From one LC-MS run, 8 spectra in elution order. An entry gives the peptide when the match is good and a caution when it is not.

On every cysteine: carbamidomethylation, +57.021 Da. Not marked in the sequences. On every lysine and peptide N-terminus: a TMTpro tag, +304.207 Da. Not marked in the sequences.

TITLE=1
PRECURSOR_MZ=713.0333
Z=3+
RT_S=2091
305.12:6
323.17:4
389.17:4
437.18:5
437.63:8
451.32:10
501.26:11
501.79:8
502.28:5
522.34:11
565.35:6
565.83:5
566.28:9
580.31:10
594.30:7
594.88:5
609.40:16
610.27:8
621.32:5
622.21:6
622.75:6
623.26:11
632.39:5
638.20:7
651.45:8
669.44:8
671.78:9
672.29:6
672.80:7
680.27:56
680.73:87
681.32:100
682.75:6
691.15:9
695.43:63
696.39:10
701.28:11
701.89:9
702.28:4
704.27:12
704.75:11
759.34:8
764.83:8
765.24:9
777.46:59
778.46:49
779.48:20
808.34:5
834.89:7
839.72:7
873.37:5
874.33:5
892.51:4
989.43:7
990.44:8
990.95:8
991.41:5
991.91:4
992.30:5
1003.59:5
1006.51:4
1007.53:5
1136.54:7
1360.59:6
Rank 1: no reliable match

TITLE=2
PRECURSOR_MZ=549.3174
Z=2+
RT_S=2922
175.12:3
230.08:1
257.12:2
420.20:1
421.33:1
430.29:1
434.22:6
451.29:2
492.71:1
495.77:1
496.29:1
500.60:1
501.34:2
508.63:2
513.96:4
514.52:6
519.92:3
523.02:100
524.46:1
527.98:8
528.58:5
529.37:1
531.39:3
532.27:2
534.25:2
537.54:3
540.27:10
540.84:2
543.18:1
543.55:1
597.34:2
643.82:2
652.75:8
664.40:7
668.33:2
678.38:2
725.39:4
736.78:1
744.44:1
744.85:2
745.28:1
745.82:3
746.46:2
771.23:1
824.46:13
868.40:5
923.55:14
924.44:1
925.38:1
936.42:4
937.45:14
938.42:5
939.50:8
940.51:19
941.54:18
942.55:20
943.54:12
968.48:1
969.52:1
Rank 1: EYAGVVR
Assignment confidence: 0.85
Alternatives: n/a
Chemical formula: C43[13C]7H81N11[15N]2O14 | Precursor error: +0.1 ppm | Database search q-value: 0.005 | Protein match: ADP-dependent (S)-NAD(P)H-hydrate dehydratase (nnrD, A0A291QDR5) | Order taken from the database: Y2-A3
Fragment assignments:
- y1, 175.12
- b1, 434.22
- p-H2O^2, 540.27
- y6, 664.40
- b3, 668.33
- b4, 725.39
- b5, 824.46
- b6, 923.55
- b6+i, 924.44

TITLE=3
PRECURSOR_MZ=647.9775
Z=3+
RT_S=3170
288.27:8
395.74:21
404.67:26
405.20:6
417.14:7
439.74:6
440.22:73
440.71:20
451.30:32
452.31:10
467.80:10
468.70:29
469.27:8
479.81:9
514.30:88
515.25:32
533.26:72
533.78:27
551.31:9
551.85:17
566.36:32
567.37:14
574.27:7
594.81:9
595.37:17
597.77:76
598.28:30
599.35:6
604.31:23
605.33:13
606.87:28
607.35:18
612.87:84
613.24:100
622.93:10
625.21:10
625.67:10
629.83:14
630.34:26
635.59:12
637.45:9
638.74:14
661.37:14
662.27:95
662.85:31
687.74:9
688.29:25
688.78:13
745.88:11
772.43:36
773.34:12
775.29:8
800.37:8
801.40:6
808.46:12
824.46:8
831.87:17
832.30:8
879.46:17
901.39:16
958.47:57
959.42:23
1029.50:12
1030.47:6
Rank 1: unassigned

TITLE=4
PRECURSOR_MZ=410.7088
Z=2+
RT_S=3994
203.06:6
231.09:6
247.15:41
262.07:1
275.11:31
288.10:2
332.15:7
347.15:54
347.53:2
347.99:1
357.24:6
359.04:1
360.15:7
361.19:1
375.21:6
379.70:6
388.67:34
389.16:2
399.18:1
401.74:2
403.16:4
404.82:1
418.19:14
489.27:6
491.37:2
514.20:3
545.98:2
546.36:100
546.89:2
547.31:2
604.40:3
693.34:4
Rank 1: unknown

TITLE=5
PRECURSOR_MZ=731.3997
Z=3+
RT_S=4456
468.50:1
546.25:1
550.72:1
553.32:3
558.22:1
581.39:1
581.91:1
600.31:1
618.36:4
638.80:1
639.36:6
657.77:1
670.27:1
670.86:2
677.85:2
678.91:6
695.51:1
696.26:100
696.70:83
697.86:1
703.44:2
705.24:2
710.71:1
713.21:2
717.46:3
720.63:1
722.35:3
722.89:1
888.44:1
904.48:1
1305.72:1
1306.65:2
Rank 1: no peptide assigned

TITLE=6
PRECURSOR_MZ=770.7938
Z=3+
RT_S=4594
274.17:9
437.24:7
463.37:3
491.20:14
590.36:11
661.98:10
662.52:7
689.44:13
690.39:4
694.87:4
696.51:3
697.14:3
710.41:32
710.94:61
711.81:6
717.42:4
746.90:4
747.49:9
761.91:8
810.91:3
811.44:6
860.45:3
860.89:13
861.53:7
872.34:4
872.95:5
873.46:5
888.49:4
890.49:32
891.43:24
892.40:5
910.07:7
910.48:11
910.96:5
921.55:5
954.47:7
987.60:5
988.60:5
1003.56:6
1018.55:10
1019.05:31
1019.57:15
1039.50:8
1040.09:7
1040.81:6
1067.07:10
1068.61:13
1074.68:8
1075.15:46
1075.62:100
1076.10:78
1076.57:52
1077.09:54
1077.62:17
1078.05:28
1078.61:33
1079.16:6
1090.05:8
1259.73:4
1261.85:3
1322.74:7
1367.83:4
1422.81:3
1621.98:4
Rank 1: no reliable match

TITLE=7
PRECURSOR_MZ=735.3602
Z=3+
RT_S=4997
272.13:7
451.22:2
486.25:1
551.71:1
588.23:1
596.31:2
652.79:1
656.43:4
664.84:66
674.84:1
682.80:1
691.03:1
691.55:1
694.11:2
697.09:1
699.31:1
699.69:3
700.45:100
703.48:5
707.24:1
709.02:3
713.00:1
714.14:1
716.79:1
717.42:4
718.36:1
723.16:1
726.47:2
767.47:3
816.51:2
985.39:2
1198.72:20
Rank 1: unknown

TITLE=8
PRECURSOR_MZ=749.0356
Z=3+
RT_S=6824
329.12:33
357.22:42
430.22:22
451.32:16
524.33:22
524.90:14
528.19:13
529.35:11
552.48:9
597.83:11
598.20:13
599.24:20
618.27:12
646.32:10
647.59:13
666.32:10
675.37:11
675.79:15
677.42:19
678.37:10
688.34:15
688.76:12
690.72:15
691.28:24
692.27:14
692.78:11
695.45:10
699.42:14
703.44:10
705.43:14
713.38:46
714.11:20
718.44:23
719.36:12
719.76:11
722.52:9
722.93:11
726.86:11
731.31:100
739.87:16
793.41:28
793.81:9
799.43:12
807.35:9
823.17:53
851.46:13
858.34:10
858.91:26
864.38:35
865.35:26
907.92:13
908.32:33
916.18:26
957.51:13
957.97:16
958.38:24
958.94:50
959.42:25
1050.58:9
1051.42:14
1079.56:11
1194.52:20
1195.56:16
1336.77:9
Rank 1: unknown

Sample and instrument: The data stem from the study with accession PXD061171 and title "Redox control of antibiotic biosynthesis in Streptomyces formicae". Sample from Streptomyces formicae. Protein digestion was performed with trypsin. For these measurements the instrument was Orbitrap Eclipse and fragmentation was done by CID. Expect fragment mass errors of up to 0.5 m/z.